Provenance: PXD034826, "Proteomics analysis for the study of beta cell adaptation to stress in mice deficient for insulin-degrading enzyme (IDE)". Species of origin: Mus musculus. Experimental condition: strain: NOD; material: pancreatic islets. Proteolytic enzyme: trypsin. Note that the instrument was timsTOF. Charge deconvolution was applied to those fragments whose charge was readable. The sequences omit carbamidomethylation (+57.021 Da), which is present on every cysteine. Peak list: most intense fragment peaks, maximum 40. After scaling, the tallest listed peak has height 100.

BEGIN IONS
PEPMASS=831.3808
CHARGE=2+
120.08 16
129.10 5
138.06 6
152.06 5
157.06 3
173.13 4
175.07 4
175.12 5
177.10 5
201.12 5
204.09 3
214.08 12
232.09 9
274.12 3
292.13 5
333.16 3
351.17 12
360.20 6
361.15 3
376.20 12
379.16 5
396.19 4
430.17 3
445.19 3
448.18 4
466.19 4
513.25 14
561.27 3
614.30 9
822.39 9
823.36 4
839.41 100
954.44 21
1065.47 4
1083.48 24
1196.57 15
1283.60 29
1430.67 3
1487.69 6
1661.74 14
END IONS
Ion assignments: 120.08 Imm-F, 157.06 b2-H2O, 173.13 internal-SL-CO, 175.07 b2, 175.12 y1, 201.12 internal-SL, 214.08 b3-H2O, 232.09 b3, 274.12 internal-SGF-H2O, 292.13 internal-SGF, 351.17 a4, 361.15 b4-H2O, 376.20 y3, 379.16 b4, 445.19 internal-SLED, 448.18 b5-H2O, 466.19 b5, 513.25 y4, 561.27 b6-H2O, 614.30 y5, 823.36 b8, 839.41 y7, 954.44 y8, 1065.47 y9-H2O, 1083.48 y9, 1196.57 y10, 1283.60 y11, 1430.67 y12, 1487.69 y13
Matches:
- SSGFSLEDPQTHSNR - 99%
PTMs: none
Error: +1.8 ppm
Matched intensity: 85%
Bonds covered: 11 of 14
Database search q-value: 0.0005
From protein: Heat shock protein HSP 90-beta (Hsp90ab1, P11499)
Position in protein: 665-679
Observed mass: 1660.747 Da
Order not fixed by the main ion series: P9-Q10, S13-N14